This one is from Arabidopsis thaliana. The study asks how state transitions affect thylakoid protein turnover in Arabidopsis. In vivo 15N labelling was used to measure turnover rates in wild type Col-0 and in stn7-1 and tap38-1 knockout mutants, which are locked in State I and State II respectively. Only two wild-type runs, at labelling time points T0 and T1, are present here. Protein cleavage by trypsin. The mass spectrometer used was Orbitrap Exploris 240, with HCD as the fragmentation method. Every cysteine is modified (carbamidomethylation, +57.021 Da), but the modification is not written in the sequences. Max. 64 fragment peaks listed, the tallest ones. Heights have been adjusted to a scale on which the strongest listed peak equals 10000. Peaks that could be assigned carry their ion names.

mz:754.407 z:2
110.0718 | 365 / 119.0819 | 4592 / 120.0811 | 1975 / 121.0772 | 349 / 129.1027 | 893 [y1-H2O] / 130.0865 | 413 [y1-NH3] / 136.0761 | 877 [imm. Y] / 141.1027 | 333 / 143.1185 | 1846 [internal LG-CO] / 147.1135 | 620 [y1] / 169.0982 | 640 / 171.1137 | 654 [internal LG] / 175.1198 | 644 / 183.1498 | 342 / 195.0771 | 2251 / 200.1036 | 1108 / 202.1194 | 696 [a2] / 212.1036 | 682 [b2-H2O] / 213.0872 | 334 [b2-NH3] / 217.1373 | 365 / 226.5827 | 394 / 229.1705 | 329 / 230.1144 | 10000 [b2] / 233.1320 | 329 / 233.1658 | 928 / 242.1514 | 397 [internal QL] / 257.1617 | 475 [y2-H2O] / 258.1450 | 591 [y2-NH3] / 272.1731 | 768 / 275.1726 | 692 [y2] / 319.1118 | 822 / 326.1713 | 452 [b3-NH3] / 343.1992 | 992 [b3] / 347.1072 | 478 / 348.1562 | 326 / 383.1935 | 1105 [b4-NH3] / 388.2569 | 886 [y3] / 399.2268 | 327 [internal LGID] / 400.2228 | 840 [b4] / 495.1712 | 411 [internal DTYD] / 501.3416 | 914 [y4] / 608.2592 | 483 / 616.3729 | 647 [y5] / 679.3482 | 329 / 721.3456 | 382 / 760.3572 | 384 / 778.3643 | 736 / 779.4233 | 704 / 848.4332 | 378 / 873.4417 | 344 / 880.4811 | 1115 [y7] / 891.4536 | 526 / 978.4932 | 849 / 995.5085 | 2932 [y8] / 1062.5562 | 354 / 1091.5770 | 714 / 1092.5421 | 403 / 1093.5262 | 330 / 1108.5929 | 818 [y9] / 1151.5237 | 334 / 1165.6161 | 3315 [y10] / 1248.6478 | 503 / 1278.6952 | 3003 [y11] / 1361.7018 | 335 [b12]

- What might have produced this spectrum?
  TQLGIDTYDLLQK, probability 0.99